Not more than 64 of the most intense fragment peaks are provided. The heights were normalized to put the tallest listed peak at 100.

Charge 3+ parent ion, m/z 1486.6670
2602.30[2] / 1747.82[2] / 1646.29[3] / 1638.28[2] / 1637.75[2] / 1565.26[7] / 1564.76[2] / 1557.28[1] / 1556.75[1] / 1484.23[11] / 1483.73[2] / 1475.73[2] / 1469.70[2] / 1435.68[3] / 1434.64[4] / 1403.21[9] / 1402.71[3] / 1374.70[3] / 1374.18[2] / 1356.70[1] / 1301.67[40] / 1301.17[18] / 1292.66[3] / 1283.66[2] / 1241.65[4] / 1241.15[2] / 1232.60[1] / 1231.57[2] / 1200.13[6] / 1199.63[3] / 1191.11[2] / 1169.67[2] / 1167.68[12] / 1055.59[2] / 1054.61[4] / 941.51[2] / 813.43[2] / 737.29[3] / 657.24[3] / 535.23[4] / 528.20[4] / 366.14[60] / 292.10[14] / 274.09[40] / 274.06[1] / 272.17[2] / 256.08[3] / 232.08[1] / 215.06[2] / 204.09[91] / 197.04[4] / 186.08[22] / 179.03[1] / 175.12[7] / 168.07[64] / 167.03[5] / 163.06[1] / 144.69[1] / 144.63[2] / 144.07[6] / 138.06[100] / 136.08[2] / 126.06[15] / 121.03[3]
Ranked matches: {"KIESINQQLLPLGN[+2059.7349]ISDNMDR": "fairly high"}
Calculated mass: 4456.9671 Da; Mass error: +2.7 ppm; Protein match: Laminin subunit alpha-3 (LAMA3, Q16787); Organism: Homo sapiens; Measured neutral mass: 4456.979 Da; Residues whose order the peaks leave open: K1-Q8, P11-I15, S16-D17, N18-D20
Matched peaks: 138.06 = oxonium HexNAc fragment, 144.07 = oxonium HexNAc fragment, 168.07 = oxonium HexNAc-2H2O, 175.12 = y_1, 186.08 = oxonium HexNAc-H2O, 204.09 = oxonium HexNAc, 274.09 = oxonium NeuAc-H2O, 292.10 = oxonium NeuAc, 366.14 = oxonium HexHexNAc, 528.20 = oxonium Hex2HexNAc, 535.23 = y_4, 657.24 = oxonium HexHexNAcNeuAc, 737.29 = y_6, 941.51 = b_8, 1054.61 = b_9, 1167.68 = b_10, 1199.63 = Y0²⁺, 1200.13 = Y0²⁺ M+1, 1231.57 = y_11, 1301.17 = Y1²⁺, 1301.67 = Y1²⁺ M+1, 1374.18 = Y1+Fuc²⁺, 1402.71 = Y2²⁺, 1403.21 = Y2²⁺ M+1, 1475.73 = Y2+Fuc²⁺, 1483.73 = Y3²⁺, 1564.76 = Y4²⁺, 1565.26 = Y4²⁺ M+1

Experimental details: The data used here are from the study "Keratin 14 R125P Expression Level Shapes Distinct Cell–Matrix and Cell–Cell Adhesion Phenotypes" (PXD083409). The material is from Homo sapiens. Recorded for this sample: material: integrin adhesion complexes from keratinocytes; time: 72 h culture; extract: DTBP-crosslinked integrin adhesion complex isolation, in-gel trypsin digestion. Protease: trypsin. Spectrometer: Q Exactive HF.